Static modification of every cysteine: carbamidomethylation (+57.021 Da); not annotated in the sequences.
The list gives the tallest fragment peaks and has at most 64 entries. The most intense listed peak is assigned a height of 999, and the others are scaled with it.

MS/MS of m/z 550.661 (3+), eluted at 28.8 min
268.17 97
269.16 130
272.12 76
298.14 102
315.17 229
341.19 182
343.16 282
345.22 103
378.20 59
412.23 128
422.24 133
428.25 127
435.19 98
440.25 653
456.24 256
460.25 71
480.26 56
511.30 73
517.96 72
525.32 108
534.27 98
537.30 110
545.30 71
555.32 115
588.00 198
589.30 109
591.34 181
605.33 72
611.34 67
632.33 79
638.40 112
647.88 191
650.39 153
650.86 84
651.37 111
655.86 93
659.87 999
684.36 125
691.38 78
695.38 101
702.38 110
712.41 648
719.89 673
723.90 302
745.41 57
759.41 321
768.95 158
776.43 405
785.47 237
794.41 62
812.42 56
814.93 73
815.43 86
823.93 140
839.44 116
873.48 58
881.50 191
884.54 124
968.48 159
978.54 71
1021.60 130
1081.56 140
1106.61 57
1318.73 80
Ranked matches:
1. LLELTQLVRPNPTR (90%)
Elemental formula: C73H128N22O21
Explained intensity: 12%
Cleavages seen: 4 of 13
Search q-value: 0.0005
Source protein: Uncharacterized protein (MXAN_1099, Q1DDB4)
Residues: 188-201
Species: Myxococcus xanthus
Measured neutral mass: 1648.961 Da
Order taken from the database: T5-R14
Peak annotations:
  525.32 b9-NH3++
  591.34 y10++
  647.88 y11++
  712.41 y12++
  768.95 y13++

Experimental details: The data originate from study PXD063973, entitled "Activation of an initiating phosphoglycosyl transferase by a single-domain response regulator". The biological source of the sample is Myxococcus xanthus DK 1622. Sample conditions: strain: DK1622 background; material: cells. The proteins had been digested by trypsin. Acquisition details: instrument Orbitrap Exploris 480, fragmentation HCD.